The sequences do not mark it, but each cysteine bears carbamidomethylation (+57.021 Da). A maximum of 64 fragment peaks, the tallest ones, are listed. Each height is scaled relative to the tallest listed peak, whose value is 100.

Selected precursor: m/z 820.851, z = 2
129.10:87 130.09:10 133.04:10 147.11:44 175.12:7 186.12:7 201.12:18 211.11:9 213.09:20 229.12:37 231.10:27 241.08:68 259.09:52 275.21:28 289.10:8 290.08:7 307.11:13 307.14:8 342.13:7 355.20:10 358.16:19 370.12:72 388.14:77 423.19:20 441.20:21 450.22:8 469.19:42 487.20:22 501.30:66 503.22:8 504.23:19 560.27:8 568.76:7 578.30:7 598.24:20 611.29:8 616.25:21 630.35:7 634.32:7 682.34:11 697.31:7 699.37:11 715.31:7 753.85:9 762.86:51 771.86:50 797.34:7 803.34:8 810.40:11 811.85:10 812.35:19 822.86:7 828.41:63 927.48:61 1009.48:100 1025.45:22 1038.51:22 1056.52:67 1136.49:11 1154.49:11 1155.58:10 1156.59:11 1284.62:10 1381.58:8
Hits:
1. EEEVEVES[+79.9663]EPEKK | confident
Modifications: phosphorylation on S8
Calculated monoisotopic mass: 1639.6866 Da
Matched intensity: 70%
From protein: Heat shock protein 90 (GL50803_0098054, A0A644F9H9)
Location: 215-227
Organism: Giardia intestinalis
Observed mass: 1639.687 Da
Order not fixed by the main ion series: P10-E11
Fragment ions:
y1-H2O	129.10
y1-NH3	130.09
y1	147.11
int(EV-CO)	201.12
int(EV-H2O)	211.11
int(EV)	229.12
a2	231.10
b2-H2O	241.08
b2	259.09
y2	275.21
int(PEK)	355.20
int(EEV)	358.16
b3-H2O	370.12
b3	388.14
b4-H2O	469.19
b4	487.20
y4	501.30
y10-H3PO4(2+)	578.30
b5-H2O	598.24
b5	616.25
y5	630.35
y6-H3PO4	699.37
b6	715.31
parent-H3PO4(2+)	771.86
y6	797.34
parent-H2O(2+)	811.85
parent-H2O(2+)+i	812.35
y7-H3PO4	828.41
y8-H3PO4	927.48
y8	1025.45
y9-H3PO4	1056.52
y9-H2O	1136.49
y9	1154.49

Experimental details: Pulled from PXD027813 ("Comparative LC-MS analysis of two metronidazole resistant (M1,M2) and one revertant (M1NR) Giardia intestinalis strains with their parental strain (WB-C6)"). The sample is from Giardia lamblia ATCC 50803. Sample details: material: trophozoite cells; medium: TYI-S-33; strain: WB-C6; genotype: parental, metronidazole sensitive. Enzyme used for proteolysis: trypsin. Setup: Q Exactive Plus, HCD.